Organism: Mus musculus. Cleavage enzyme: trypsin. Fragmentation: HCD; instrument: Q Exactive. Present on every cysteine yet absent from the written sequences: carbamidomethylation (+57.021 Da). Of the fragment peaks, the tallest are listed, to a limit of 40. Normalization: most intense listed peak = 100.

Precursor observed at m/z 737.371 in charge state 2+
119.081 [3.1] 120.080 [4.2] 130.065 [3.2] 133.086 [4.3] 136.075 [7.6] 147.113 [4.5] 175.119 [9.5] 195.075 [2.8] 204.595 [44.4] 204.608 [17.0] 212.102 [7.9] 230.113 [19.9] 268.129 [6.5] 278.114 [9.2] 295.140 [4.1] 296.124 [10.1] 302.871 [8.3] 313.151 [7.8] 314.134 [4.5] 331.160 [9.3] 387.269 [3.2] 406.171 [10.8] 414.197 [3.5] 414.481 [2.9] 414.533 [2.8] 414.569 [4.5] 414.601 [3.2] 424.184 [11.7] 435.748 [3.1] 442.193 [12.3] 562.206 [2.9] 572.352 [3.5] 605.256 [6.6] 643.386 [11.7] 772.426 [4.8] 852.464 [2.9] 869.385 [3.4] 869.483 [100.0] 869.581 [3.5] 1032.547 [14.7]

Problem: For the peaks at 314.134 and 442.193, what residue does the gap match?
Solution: They sit 128.059 apart, and that matches glutamine (Q) (residue mass 128.059).

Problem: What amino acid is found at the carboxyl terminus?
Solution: R = arginine.

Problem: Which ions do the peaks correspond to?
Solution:
175.119: y1
387.269: y3
572.352: y5
643.386: y6
772.426: y7
869.483: y8
1032.547: y9
314.134: b3
442.193: b4
605.256: b5
852.464: y8-NH3
195.075: b2-H2O
296.124: b3-H2O
424.184: b4-H2O
414.197: a4
212.102: internal-TQ-H2O
230.113: internal-TQ
313.151: internal-TTQ-H2O
331.160: internal-TTQ
136.075: immonium Y

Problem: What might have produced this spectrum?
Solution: [Gln->pyro-Glu]-QTTQYPEANALVR (prob. 99%)

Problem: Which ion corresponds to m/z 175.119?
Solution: Ion y1 is the peak at m/z 175.119: the last residue (R), charge 1+.

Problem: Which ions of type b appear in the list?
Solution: b3, b4 and b5.

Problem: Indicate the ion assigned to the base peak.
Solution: The peak at m/z 869.483 is y8: the last 8 residues (PEANALVR), charge 1+.